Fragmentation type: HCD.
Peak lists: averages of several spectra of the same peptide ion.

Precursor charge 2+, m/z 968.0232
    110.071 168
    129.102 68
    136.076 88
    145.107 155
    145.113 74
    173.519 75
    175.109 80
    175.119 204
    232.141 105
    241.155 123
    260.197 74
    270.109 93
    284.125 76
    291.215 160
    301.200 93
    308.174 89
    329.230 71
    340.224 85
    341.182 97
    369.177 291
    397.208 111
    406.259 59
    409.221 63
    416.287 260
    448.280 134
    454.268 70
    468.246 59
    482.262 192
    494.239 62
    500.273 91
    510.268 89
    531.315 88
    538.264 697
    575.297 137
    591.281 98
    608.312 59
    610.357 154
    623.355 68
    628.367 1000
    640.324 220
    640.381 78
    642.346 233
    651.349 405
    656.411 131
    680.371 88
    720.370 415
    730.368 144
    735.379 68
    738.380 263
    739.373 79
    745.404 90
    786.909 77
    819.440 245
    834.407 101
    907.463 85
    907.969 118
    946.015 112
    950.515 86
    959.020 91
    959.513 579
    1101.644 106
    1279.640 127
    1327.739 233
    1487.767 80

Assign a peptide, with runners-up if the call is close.
[iTRAQ4plex]-FRC[Carbamidomethyl]PEALFNPTLIGR
Confidence: 0.99

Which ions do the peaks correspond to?
parent-NH3 2+	959.513
y12	1327.739
b9 2+	640.324
y1	175.119
intact tag	145.107
b11-H2O 2+	730.368
b2	448.280
y6	656.411
b9	1279.640
y10	1101.644
y2	232.141
b5	834.407
b3-NH3	591.281
parent-H2O 2+	959.020
y13	1487.767
b11 2+	739.373
b12-H2O 2+	786.909
y13-H2O 2+	735.379
b3	608.312

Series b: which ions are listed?
b2, b3, b5, b9 and b11.